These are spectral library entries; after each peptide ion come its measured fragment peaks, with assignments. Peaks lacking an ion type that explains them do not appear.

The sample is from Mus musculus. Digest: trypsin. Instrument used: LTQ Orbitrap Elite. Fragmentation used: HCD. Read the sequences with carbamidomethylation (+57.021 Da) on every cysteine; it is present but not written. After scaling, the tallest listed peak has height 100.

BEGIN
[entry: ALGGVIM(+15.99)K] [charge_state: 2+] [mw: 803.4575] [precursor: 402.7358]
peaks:
129.102 ... 37 (y1-H2O)
130.086 ... 17 (y1-NH3)
147.113 ... 33 (y1)
157.133 ... 100 (a2)
185.128 ... 24 (b2)
214.119 ... 25 (int GGV)
228.134 ... 8 (int LGG)
230.150 ... 23 (y2-CH4SO)
276.138 ... 5 (y2-H2O)
294.148 ... 30 (y2)
327.202 ... 11 (int LGGV)
343.235 ... 11 (y3-CH4SO)
407.232 ... 8 (y3)
499.320 ... 8 (y5-CH4SO)
556.347 ... 37 (y6-CH4SO)
620.344 ... 21 (y6)
END
Confidence in the match: fairly confident

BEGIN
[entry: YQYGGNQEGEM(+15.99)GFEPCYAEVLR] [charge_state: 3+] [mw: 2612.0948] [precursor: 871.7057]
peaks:
120.081 ... 20 (Imm-F)
136.076 ... 28 (Imm-Y)
175.119 ... 12 (y1)
229.093 ... 12 (int GGN)
258.090 ... 7 (int PC)
275.102 ... 5 (b2-NH3)
288.203 ... 6 (y2)
292.130 ... 20 (b2)
387.271 ... 7 (y3)
421.156 ... 5 (int PCY)
504.251 ... 8 (y8²⁺)
504.757 ... 8 (y8²⁺+i)
516.315 ... 9 (y4)
587.352 ... 12 (y5)
750.414 ... 19 (y6)
794.312 ... 4 (b7-NH3)
811.343 ... 6 (b7)
910.439 ... 16 (y7)
1007.499 ... 100 (y8)
1119.527 ... 5 (y9-NH3)
1136.544 ... 17 (y9)
1283.611 ... 5 (y10)
END
Confidence in the match: confident